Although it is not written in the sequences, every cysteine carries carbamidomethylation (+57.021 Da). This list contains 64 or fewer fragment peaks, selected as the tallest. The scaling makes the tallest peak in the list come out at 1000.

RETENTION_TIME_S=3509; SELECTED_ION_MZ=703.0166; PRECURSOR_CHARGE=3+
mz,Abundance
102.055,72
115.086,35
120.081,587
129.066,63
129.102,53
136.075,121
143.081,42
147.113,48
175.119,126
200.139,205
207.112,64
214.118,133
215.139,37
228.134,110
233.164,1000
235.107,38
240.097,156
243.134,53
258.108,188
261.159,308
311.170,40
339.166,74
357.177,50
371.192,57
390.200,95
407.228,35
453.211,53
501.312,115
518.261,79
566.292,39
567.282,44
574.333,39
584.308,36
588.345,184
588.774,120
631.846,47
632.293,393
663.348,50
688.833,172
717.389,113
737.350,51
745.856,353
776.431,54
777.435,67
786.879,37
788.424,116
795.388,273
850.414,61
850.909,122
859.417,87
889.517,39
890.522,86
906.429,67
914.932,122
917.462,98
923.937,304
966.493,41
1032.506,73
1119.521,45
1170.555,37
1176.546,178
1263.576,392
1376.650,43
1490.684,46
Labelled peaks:
y(1)+ +R: 175.12
y(4)+ +PTK: 501.31
y(5)+ +S: 588.35
y(6)+ +E: 717.39
y(7)+ +A: 788.42
y(8)+ +E: 917.46
y(10)+ +SD: 1119.52
y(11)+ +G: 1176.55
y(11)++: 588.77
y(12)+ +S: 1263.58
y(12)++: 632.29
y(13)+ +I: 1376.65
y(13)++: 688.83
y(14)++ +N: 745.86
y(15)++ +V: 795.39
y(16)++ +Q: 859.42
y(17)++ +E: 923.94
b(2)+ +FI: 261.16
b(3)+ +E: 390.20
b(4)+ +Q: 518.26
y(14)-NH3++: 737.35
y(15)-NH3++: 786.88
y(16)-H2O++: 850.41
y(16)-NH3++: 850.91
y(17)-H2O++: 914.93
a(2)+: 233.16
int. QV-CO: 200.14
int. VN: 214.12
int. IE-CO: 215.14
int. QV: 228.13
int. IE: 243.13
int. EQV-H2O: 339.17
int. EQV: 357.18
int. IEQ: 371.19
immonium E: 102.06
immonium F: 120.08
Possible identities:
1. FIEQVNISGSDEAESPTKR | 0.99
Mass error: +2.4 ppm | Backbone bonds with an ion: 14 of 18 | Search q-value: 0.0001 | Observed mass: 2106.028 Da
Another precursor seems to contribute: AADGSLLIEVCKK (2+), giving b(2)+ 143.08, y(1)+ 147.11, b(3)+ 258.11, y(5)+ 663.35, y(6)+ 776.43, y(7)+ 889.52

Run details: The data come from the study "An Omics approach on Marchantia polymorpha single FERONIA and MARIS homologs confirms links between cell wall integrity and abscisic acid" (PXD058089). Sample from Marchantia polymorpha. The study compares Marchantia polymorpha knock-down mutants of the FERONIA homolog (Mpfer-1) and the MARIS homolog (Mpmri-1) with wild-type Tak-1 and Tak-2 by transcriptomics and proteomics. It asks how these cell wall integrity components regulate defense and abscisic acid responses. Recorded for this sample: run type: fraction series; material: thallus with rhizoids; pooled conditions: Tak-1, Tak-2, Mpfer-1, Mpmri-1; extract: strong cation exchange fractionation; fraction: SCX fraction 7. The sample was digested using trypsin. Acquisition details: instrument Q Exactive Plus, fragmentation HCD.